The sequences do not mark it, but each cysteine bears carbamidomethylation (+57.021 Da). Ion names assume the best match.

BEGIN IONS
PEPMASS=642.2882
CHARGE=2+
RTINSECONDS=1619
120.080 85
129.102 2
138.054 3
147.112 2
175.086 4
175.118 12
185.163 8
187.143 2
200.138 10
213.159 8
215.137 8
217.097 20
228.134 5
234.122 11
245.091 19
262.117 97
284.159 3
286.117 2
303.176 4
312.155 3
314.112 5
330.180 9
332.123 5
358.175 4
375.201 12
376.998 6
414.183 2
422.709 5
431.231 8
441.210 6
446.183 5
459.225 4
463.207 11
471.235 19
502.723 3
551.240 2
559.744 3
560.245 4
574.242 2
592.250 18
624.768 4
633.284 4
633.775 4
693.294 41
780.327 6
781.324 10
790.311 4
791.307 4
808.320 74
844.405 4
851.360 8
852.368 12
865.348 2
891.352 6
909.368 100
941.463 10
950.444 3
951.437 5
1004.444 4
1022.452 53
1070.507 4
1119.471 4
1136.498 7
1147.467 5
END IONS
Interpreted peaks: 175.118 -> y1 +R; 303.176 -> y2 +Q; 463.207 -> y3 +C; 592.250 -> y4 +E; 693.294 -> y5 +T; 808.320 -> y6 +D; 909.368 -> y7 +T; 1022.452 -> y8 +L; 1136.498 -> y9 +N; 262.117 -> b2 +FN; 375.201 -> b3 +L; 446.183 -> y3-NH3; 790.311 -> y6-H2O; 891.352 -> y7-H2O; 1004.444 -> y8-H2O; 502.723 -> y8-H2O^2; 1119.471 -> y9-NH3; 559.744 -> y9-H2O^2; 245.091 -> b2-NH3; 358.175 -> b3-NH3; 459.225 -> b4-NH3; 574.242 -> b5-NH3; 234.122 -> a2; 633.284 -> p-H2O^2; 633.775 -> p-NH3^2; 187.143 -> int(LT-CO); 200.138 -> int(NL-CO); 215.137 -> int(LT); 228.134 -> int(NL); 120.080 -> imm F; 560.245 -> y9-H2O^2+i
Assignment: FNLTDTECQR, high
Monoisotopic mass: 1282.5612 Da; Backbone bonds with an ion: 9 of 9; Organism: Caenorhabditis elegans; Stretches of unproven order: none

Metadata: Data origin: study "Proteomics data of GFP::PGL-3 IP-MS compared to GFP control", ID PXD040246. The sample comes from Caenorhabditis elegans. Recorded for this sample: material: embryos; treatment: heat stress (26 °C); extract: GFP-Trap immunoprecipitation. Protein digestion was performed with trypsin. Instrument: Orbitrap Exploris 480; fragmentation: HCD.